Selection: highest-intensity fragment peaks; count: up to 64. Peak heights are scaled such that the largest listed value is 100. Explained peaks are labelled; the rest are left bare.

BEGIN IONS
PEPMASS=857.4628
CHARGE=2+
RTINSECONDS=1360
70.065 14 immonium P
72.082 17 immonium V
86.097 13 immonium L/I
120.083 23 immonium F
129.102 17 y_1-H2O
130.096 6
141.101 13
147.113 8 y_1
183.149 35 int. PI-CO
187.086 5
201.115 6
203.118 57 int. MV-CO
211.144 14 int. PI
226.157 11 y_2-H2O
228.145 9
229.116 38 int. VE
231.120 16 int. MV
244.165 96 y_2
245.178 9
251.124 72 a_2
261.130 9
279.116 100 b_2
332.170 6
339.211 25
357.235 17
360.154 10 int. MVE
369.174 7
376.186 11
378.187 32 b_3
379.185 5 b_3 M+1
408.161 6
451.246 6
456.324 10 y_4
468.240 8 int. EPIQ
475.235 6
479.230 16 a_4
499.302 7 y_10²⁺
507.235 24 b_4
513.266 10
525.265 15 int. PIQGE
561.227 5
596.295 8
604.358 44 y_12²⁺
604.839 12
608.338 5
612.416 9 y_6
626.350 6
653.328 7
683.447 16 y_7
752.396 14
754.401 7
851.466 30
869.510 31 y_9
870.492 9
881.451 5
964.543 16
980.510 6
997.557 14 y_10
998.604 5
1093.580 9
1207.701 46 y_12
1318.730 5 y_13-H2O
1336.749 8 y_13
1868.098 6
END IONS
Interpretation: FMVEPIQGEAGVVIPK
Confidence in the match: 99%
Chemical formula: C79H128N18O22S
Calculated mass: 1712.9171 Da
Matched intensity: 73%
Backbone bonds with an ion: 10 of 15
Neutral mass: 1712.911 Da
Cleavage: one end was not made by the enzyme
Stretches of unproven order: F1-M2, P5-I6, G8-E9, G11-V12, V13-I14

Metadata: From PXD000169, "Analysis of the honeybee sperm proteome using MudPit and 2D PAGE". The sample was taken from Apis mellifera. Experimental condition: material: sperm; time: adult male, 2-3 weeks after emergence; method: MudPIT, strong cation exchange then C18, Agilent QTOF. Protein digestion was performed with trypsin.